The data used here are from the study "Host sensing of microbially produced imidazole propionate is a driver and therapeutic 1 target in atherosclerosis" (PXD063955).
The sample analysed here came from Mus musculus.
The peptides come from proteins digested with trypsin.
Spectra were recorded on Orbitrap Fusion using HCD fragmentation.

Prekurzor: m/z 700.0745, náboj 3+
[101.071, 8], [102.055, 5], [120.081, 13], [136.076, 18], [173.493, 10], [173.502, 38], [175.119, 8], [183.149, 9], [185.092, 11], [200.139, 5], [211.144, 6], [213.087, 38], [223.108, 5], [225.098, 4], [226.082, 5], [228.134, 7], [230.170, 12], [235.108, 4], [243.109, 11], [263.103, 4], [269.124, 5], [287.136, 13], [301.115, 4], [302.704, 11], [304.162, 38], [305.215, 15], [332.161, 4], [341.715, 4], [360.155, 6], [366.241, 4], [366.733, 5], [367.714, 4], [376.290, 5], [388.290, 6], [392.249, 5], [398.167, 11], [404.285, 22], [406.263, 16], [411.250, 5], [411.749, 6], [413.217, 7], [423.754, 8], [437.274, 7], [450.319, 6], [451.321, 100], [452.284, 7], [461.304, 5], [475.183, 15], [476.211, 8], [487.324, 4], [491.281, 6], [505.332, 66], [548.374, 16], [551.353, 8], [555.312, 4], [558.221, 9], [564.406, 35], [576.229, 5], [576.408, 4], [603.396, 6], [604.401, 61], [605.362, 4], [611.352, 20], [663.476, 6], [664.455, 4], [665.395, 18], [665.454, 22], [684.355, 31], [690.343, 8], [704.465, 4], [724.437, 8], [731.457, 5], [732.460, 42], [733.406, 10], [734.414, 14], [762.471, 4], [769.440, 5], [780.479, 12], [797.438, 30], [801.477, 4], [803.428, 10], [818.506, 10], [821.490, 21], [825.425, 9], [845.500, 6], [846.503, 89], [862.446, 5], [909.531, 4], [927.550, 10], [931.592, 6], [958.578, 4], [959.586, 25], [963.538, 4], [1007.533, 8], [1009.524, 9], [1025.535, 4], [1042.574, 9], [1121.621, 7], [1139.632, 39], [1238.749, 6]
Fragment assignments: y_1 +K[TMTpro] = 451.321, y_2 +I = 564.406, y_3 +T = 665.454, y_4 +D = 780.479, y_5 +F = 927.550, y_6 +D = 1042.574, y_7 +P = 1139.632, b_1 +[TMTpro]-T = 406.263, b_2 +V = 505.332, b_3 +V = 604.401, b_4 +Q = 732.460, b_5 +N = 846.503, b_6 +I = 959.586, y_4-H2O = 762.471, y_5-H2O = 909.531, y_7-H2O = 1121.621, b_2-H2O = 487.324, a_3 = 576.408, a_4 = 704.465, a_5 = 818.506, a_6 = 931.592, internal IP-CO = 183.149, internal PD-CO = 185.092, internal VQ-CO = 200.139, internal IP = 211.144, internal PD = 213.087, internal VQ = 228.134, internal DF-CO = 235.108, internal QN = 243.109, internal DF = 263.103, internal PDF = 360.155, internal PDFD = 475.183, internal PDFDT = 576.229, immonium Q = 101.071, immonium F = 120.081, cleaved tag = 305.215
Call: [TMTpro]-TVVQNIPDFDTIK[TMTpro] [confident, 99%]
PTMs: a TMTpro tag on the N-terminus and a TMTpro tag on K13
Molecular formula: C83[13C]14H158N18[15N]4O28
Theoretical neutral mass: 2097.1967 Da
Precursor mass error: +2.4 ppm
Share of listed intensity explained: 55%
Bonds covered: 12 of 12
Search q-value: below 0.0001
From protein: Protein kintoun (Dnaaf2, Q8BPI1)
Position in protein: 770-782
Species: Mus musculus
Measured neutral mass: 2097.202 Da
Residues the ladder does not order: none